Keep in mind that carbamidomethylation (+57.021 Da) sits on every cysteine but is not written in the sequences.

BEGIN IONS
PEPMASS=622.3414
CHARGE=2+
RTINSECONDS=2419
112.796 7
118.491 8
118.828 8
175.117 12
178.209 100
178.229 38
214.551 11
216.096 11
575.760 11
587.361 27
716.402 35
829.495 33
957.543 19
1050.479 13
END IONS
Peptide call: ASGAQLEAK[+114.0429]VR [almost certain]
Intensity explained: 41%
Protein match: Voltage-gated monoatomic cation channel TMEM109 (TMEM109, Q9BVC6)
Organism: Homo sapiens
Residues the ladder does not order: A1-G3, A8-V10
Peaks accounted for: 175.12 -> y1 | 216.10 -> b3 | 587.36 -> y4 | 716.40 -> y5 | 829.50 -> y6 | 957.54 -> y7

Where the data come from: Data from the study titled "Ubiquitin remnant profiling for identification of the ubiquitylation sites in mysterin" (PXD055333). The sample material stems from Homo sapiens. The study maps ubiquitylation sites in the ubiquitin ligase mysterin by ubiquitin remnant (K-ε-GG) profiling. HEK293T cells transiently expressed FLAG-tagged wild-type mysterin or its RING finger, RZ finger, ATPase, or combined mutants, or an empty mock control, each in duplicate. Experimental condition: strain: HEK293T; material: cells; genotype: mysterin ATPase mutant (K2426A/K2775A) overexpression; extract: K-ε-GG ubiquitin remnant peptide enrichment. The protease here was trypsin. Instrument and fragmentation method: Orbitrap Fusion Lumos, HCD.